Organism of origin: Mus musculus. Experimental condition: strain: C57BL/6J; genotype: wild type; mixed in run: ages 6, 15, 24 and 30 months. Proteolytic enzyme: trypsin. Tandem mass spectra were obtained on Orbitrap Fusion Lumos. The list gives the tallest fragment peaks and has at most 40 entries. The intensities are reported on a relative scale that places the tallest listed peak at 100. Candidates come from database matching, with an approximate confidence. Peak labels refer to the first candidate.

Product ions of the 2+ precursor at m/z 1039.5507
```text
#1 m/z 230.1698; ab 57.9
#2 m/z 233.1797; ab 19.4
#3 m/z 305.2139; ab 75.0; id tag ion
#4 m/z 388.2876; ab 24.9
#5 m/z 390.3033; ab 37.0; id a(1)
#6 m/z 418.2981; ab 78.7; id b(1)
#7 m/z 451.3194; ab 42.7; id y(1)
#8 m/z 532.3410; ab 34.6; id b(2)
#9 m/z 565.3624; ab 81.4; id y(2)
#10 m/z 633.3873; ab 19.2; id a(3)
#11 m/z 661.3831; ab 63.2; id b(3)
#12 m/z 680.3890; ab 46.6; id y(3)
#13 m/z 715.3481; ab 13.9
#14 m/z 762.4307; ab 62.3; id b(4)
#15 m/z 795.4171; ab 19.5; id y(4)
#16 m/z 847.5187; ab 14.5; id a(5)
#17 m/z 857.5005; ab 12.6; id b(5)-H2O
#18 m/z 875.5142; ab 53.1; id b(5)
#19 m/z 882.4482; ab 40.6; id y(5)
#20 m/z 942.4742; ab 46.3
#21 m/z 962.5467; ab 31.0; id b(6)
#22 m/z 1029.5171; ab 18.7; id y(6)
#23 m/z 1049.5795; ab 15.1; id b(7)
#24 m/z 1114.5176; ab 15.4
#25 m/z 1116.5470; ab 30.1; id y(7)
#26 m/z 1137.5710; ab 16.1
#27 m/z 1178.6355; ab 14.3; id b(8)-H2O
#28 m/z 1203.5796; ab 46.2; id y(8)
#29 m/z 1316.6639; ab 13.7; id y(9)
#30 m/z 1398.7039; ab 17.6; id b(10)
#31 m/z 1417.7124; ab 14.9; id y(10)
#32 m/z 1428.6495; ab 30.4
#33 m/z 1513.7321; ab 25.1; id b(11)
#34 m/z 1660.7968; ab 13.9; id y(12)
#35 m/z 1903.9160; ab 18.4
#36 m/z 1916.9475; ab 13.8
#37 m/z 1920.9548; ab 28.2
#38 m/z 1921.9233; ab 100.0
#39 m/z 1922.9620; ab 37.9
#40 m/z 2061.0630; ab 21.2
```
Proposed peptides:
1. (tmtpro)-LNETLSSFSDDNK(tmtpro) (99%)
Modifications: a TMTpro tag on the N-terminus and a TMTpro tag on K13 | Elemental formula: C77[13C]14H146N18[15N]4O32 | Mass error: +2.1 ppm | Explained intensity: 67% | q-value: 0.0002 | Species: Mus musculus